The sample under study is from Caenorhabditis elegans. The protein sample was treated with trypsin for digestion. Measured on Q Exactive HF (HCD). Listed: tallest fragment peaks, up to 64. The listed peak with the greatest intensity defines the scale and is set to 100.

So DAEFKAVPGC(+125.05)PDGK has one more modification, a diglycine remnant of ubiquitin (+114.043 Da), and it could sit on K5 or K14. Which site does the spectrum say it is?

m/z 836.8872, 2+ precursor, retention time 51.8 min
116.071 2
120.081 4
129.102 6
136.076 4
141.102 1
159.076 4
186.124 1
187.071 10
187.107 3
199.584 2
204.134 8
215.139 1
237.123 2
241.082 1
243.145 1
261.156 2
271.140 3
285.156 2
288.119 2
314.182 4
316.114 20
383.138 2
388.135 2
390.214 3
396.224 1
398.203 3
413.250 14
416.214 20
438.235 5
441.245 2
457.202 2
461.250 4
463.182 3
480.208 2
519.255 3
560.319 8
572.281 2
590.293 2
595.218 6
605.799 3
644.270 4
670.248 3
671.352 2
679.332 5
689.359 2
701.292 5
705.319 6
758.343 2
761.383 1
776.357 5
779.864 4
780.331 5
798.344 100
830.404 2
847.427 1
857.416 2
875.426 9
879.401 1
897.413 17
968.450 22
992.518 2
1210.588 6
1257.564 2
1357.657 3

Result: site K5, DAEFK(+114.04)AVPGC(+125.05)PDGK. K5 accounts for y4 at 416.214, y7 at 798.344 and y9 at 968.450, which K14 cannot do.

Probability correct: 0.99
Ion assignments: 120.081 -> immonium F | 129.102 -> y1-H2O | 159.076 -> a2 | 186.124 -> y2-H2O | 187.071 -> b2 | 187.107 -> y2-NH3 | 204.134 -> y2 | 288.119 -> a3 | 314.182 -> int K(+114.04)A | 316.114 -> b3 | 383.138 -> int PGC(+125.05) | 390.214 -> int FK(+114.04) | 398.203 -> y4-H2O | 413.250 -> int K(+114.04)AV | 416.214 -> y4 | 461.250 -> int FK(+114.04)A | 463.182 -> b4 | 519.255 -> int EFK(+114.04) | 560.319 -> int FK(+114.04)AV | 590.293 -> int AEFK(+114.04) | 595.218 -> int PGC(+125.05)PD | 605.799 -> y10^2 | 644.270 -> y5 | 679.332 -> y11^2 | 701.292 -> y6 | 705.319 -> b5 | 758.343 -> b6-H2O | 776.357 -> b6 | 780.331 -> y7-H2O | 798.344 -> y7 | 847.427 -> a7 | 857.416 -> b7-H2O | 875.426 -> b7 | 879.401 -> y8-H2O | 897.413 -> y8 | 968.450 -> y9 | 1210.588 -> y10 | 1257.564 -> b10 | 1357.657 -> y11